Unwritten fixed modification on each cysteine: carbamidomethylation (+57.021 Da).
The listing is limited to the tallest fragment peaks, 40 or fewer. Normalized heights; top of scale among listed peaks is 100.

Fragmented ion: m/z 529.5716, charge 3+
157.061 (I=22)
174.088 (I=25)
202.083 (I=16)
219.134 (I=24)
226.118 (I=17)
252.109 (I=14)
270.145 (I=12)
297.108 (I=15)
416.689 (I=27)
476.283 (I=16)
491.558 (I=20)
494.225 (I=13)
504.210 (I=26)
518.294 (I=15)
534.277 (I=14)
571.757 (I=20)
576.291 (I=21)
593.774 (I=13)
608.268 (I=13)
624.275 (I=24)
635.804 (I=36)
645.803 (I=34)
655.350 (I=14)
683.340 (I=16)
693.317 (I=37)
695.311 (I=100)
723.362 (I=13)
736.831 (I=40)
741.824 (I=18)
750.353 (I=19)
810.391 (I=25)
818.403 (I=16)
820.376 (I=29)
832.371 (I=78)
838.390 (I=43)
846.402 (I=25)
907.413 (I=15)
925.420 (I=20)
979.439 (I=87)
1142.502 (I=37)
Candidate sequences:
1. NSDKYFHARGNYD | near certain
Mods: none | Explained intensity: 60%
Peak identities: {"a2": 174.088, "b2": 202.083, "y2": 297.108, "y7++": 416.689, "y12+++": 491.558, "SDKY internal": 494.225, "y9++": 571.757, "KYFH internal": 576.291, "b5": 608.268, "y5": 624.275, "y10++": 635.804, "b11++": 645.803, "y11++": 693.317, "y6": 695.311, "y12++": 736.831, "y7": 832.371, "y8": 979.439, "y9": 1142.502}

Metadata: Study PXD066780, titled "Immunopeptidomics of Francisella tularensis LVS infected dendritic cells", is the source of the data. The samples were not digested with a protease. The measurements were made on Q Exactive.